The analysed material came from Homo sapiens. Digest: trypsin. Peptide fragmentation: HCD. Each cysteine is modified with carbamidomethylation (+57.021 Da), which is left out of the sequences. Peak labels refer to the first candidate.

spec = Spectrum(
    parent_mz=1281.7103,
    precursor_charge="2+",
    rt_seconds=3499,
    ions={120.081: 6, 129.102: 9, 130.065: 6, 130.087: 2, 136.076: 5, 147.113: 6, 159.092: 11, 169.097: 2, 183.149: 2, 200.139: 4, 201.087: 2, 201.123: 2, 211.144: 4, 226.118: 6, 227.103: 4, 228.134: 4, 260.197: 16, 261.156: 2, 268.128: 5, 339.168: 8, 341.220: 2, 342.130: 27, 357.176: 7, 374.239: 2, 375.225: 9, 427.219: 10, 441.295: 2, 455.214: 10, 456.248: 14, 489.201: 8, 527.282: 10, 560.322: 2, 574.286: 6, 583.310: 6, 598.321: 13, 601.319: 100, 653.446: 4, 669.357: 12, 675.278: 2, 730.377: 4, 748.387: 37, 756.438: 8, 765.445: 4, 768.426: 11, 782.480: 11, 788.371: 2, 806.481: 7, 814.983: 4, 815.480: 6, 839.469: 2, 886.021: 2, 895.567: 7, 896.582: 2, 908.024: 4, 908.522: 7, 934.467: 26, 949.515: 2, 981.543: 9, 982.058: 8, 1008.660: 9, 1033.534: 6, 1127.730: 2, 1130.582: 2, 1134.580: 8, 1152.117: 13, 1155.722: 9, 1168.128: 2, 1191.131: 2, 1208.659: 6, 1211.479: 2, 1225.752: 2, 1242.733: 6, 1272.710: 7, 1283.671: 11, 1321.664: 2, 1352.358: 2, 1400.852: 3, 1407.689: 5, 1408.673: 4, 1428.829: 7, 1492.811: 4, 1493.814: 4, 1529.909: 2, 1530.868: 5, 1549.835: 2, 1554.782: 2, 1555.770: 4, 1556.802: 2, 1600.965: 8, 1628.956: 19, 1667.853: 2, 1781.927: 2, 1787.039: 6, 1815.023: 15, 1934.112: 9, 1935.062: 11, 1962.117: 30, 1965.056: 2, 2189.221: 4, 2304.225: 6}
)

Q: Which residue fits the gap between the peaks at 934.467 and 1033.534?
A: Observed difference: 99.067. Matching residue: valine (V). Residue mass: 99.068.

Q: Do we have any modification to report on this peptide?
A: No, nothing to report.

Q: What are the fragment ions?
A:
- 147.113: y1
- 260.197: y2
- 375.225: y3
- 601.319: y5
- 748.387: y6
- 934.467: y7
- 1033.534: y8
- 1134.580: y9
- 1407.689: y11
- 1554.782: y12
- 1667.853: y13
- 1168.128: y19 2+
- 441.295: b4
- 653.446: b6
- 782.480: b7
- 895.567: b8
- 1008.660: b9
- 1155.722: b10
- 1242.733: b11
- 1428.829: b12
- 1529.909: b13
- 765.445: b13 2+
- 1628.956: b14
- 814.983: b14 2+
- 1815.023: b15
- 908.024: b15 2+
- 1962.117: b16
- 981.543: b16 2+
- 1152.117: b19 2+
- 1208.659: b20 2+
- 129.102: y1-H2O
- 130.087: y1-NH3
- 583.310: y5-H2O
- 730.377: y6-H2O
- 211.144: b2-NH3
- 1225.752: b11-NH3
- 756.438: b13-H2O 2+
- 806.481: b14-NH3 2+
- 1127.730: a10
- 1600.965: a14
- 1787.039: a15
- 1934.112: a16
- 1272.710: p-H2O 2+
- 201.123: TV internal
- 227.103: PE internal
- 342.130: PED internal
- 455.214: PEDI internal
- 489.201: FPED internal
- 120.081: imm F
- 159.092: imm W
- 815.480: b14 2+ isotope
- 908.522: b15 2+ isotope

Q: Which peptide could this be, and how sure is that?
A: VKGRVIEILFSWTVWFPEDIK
Assignment confidence: 99%
Not ruled out: none